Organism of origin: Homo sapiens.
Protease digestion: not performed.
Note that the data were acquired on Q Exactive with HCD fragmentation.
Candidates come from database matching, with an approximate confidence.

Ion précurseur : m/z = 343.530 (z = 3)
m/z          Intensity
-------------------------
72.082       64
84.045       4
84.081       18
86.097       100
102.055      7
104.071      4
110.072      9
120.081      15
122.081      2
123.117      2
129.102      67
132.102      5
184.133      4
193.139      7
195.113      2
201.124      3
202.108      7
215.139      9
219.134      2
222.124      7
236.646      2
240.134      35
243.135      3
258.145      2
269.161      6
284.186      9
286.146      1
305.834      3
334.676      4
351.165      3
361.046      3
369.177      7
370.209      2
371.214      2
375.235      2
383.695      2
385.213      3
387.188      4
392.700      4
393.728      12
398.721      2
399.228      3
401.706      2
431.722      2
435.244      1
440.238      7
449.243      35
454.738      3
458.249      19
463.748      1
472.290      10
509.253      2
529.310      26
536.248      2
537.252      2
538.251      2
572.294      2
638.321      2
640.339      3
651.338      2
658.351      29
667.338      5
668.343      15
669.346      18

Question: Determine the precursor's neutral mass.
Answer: 1027.568 Da, i.e. (m/z − 1.00728) × 3.

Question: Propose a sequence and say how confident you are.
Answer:
  LEKEGPRSL - very high, 99%

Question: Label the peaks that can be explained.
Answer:
| m/z | ion |
|---|---|
| 132.10 | y(1) |
| 219.13 | y(2) |
| 375.24 | y(3) |
| 472.29 | y(4) |
| 236.65 | y(4)++ |
| 529.31 | y(5) |
| 658.35 | y(6) |
| 393.73 | y(7)++ |
| 458.25 | y(8)++ |
| 305.83 | y(8)+++ |
| 243.14 | b(2) |
| 449.24 | b(8)++ |
| 201.12 | y(2)-H2O |
| 640.34 | y(6)-H2O |
| 385.21 | y(7)-NH3++ |
| 440.24 | b(8)-H2O++ |
| 215.14 | a(2) |
| 240.13 | int EK-H2O |
| 258.15 | int EK |
| 369.18 | int EKE-H2O |
| 387.19 | int EKE |
| 84.05 | Imm-E-H2O |
| 84.08 | Imm-K-NH3 |
| 86.10 | Imm-L/I |
| 102.06 | Imm-E |